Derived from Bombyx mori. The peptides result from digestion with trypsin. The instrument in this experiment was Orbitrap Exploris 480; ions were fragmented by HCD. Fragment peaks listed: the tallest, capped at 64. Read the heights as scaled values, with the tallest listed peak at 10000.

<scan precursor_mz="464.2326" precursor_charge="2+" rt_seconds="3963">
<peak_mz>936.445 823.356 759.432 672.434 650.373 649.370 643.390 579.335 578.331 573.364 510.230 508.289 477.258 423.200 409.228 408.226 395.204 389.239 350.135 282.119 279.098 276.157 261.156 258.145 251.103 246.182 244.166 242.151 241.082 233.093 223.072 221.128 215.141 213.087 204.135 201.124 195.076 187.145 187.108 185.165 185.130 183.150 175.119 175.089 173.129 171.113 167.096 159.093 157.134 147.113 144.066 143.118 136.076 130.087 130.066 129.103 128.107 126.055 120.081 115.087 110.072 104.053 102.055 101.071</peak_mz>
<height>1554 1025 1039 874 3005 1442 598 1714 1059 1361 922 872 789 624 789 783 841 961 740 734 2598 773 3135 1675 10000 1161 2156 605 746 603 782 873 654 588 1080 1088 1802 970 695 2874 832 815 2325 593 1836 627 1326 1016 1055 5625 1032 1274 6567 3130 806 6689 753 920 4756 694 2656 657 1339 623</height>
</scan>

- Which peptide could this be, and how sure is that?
  DYAIGFGGK
ID confidence: 0.99

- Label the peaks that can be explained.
  immonium F 120.081
y(1)-H2O 129.103
y(1)-NH3 130.087
immonium Y 136.076
y(1) 147.113
y(2)-NH3 187.108
y(2) 204.135
internal AIG 242.151
a(2) 251.103
y(3) 261.156
b(2) 279.098
b(3) 350.135
y(4) 408.226
y(6) 578.331
y(7) 649.370

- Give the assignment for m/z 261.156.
  m/z 261.156 is due to y(3), that is, the last 3 residues (GGK), charge 1+.